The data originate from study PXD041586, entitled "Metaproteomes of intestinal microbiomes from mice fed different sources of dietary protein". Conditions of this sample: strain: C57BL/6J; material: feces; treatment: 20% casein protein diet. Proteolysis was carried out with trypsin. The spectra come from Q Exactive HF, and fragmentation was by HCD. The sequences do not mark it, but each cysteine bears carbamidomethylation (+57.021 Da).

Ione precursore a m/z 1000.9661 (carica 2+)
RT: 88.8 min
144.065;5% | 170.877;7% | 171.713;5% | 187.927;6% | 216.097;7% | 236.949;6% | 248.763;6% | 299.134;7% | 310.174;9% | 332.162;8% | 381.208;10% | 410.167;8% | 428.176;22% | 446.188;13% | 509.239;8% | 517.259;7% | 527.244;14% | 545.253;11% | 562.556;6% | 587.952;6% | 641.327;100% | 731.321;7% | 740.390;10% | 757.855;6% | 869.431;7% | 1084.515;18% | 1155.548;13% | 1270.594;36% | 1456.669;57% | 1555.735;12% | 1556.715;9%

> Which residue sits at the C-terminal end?
Lysine, i.e. K.

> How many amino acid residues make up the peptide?
Number of residues: 18.

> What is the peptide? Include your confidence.
SGATEVWDASQEVPYAYK 99%

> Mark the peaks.
310.174 [y2], 381.208 [y3], 641.327 [y5], 740.390 [y6], 869.431 [y7], 1084.515 [y9], 1155.548 [y10], 1270.594 [y11], 1456.669 [y12], 1555.735 [y13], 216.097 [b3], 446.188 [b5], 545.253 [b6], 731.321 [b7], 299.134 [b4-H2O], 428.176 [b5-H2O], 527.244 [b6-H2O], 517.259 [a6]

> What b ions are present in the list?
b3, b5, b6 and b7.